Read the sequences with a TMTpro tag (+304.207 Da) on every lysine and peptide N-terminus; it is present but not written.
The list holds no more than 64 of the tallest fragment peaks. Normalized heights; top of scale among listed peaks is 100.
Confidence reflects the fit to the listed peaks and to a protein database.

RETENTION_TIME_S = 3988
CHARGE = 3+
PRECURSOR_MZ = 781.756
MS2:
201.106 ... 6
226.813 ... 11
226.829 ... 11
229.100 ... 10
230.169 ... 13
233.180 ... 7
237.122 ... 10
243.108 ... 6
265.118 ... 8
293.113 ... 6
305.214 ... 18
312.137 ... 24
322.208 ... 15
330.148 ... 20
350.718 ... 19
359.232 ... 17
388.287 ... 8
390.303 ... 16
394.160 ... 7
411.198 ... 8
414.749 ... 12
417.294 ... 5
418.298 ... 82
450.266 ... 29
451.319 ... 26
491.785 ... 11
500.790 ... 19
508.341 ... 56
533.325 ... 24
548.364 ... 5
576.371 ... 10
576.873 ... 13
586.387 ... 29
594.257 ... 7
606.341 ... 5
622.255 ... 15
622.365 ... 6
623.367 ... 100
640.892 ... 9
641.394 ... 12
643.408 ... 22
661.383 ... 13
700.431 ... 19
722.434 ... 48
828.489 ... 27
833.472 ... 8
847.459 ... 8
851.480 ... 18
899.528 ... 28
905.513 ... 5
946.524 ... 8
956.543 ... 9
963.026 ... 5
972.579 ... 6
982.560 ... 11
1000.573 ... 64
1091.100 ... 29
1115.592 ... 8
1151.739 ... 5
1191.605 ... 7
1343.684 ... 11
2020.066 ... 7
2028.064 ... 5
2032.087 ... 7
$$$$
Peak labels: 201.106 is int PM-CO | 229.100 is int PM | 237.122 is int TY-CO | 243.108 is int GGQ | 265.118 is int TY | 293.113 is int YE | 305.214 is cleaved tag | 312.137 is int TPM-H2O | 330.148 is int TPM | 390.303 is a_1 | 394.160 is int TYE | 411.198 is int PAGGQ | 418.298 is b_1 | 451.319 is y_1 | 508.341 is y_2 | 586.387 is b_3 | 606.341 is y_3-NH3 | 622.255 is int PMTYE | 623.367 is y_3 | 643.408 is b_4 | 700.431 is b_5 | 722.434 is y_4 | 828.489 is b_6 | 833.472 is y_5-H2O | 851.480 is y_5 | 899.528 is b_7 | 972.579 is a_8 | 982.560 is b_8-H2O | 1000.573 is b_8 | 1115.592 is y_7 | 1343.684 is y_9
Match: LPAGGQATPMTYEVN[Deamidated]GK (99%)
Backbone bonds with an ion: 13 of 16
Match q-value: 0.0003
Observed mass: 2342.246 Da
Residues whose order the peaks leave open: P2-A3, P9-M10, T11-Y12

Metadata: The digest was prepared with trypsin. The instrument used was Orbitrap Fusion Lumos.